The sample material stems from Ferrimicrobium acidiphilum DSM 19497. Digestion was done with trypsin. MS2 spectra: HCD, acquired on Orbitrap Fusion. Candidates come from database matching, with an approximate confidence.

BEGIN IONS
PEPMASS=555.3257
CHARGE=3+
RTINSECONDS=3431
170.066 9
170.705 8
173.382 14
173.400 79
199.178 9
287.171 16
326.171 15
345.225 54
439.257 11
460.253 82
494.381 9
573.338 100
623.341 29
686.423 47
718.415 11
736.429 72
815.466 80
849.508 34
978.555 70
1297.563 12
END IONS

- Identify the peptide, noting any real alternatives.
  SPLPVELIEILDGLR [high, 99%]

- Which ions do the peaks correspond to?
  345.23 [y3], 460.25 [y4], 573.34 [y5], 287.17 [y5++], 686.42 [y6], 815.47 [y7], 623.34 [b6], 736.43 [b7], 849.51 [b8], 978.56 [b9], 718.42 [b7-H2O], 326.17 [internal PVE], 439.26 [internal LPVE]

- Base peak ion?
  You are looking at y5 at m/z 573.338, which corresponds to the last 5 residues (LDGLR), charge 1+.